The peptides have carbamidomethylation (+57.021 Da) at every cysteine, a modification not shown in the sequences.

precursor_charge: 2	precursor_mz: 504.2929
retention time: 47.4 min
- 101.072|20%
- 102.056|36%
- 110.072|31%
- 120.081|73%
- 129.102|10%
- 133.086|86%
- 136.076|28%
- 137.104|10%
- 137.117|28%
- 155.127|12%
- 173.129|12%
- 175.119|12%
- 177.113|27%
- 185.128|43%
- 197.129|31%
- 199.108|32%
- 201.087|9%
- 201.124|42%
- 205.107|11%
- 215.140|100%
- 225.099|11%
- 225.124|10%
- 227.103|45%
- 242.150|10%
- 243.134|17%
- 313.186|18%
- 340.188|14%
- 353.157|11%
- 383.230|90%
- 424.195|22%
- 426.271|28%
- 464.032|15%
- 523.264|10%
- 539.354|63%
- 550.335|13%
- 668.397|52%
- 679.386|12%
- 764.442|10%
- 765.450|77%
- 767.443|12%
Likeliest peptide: ELPELLQR[+10.0083]
Confidence in the match: 0.99
Backbone bonds with an ion: 6 of 7 | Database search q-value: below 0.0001 | Neutral mass: 1006.571 Da
Peak identities: 101.07 is imm Q, 102.06 is a1, 185.13 is y1, 199.11 is PE-CO internal, 215.14 is a2, 225.12 is b2-H2O, 227.10 is PE internal, 242.15 is LQ internal, 243.13 is b2, 313.19 is y2, 340.19 is b3, 383.23 is y6++, 426.27 is y3, 539.35 is y4, 668.40 is y5, 765.45 is y6

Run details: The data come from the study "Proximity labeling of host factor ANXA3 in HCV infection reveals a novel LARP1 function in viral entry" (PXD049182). Experimental condition: organism: Homo sapiens; hepatitis C virus; strain: Huh7.5; material: cell lysate streptavidin pull-down; extract: biotinylated proteins, streptavidin enrichment, in-gel trypsin digest. The protein sample was treated with trypsin for digestion. Instrument = Q Exactive; fragmentation = HCD.